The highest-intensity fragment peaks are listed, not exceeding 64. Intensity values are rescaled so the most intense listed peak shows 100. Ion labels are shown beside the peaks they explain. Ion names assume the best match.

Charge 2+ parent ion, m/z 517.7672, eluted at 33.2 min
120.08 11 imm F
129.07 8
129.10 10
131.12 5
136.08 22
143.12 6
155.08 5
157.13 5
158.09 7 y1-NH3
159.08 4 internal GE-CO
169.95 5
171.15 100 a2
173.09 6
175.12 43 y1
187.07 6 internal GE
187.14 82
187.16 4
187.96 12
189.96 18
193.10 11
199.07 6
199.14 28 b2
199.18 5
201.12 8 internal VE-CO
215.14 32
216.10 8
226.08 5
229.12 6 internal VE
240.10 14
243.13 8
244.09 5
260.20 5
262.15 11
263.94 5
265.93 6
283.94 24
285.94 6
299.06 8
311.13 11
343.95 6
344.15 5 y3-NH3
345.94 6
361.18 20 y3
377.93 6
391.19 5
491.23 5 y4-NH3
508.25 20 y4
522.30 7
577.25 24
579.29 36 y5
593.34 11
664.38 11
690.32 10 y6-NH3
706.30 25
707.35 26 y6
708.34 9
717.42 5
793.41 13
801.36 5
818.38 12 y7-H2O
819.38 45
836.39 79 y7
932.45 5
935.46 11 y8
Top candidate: VVEQAFGER
ID confidence: 99%
Modifications: none; Molecular formula: C45H71N13O15; Calculated mass: 1033.5193 Da; Share of listed intensity explained: 45%; Protein match: Nonmuscle myosin heavy chain B (PTSG_03054, F2U445)
Likely interfering peptide: TLLEGEESR [z=2] - b2 at 215.14, y2 at 262.15, y3 at 391.19, y5 at 577.25, y6 at 706.30, y7 at 819.38

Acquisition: The digesting enzyme was trypsin.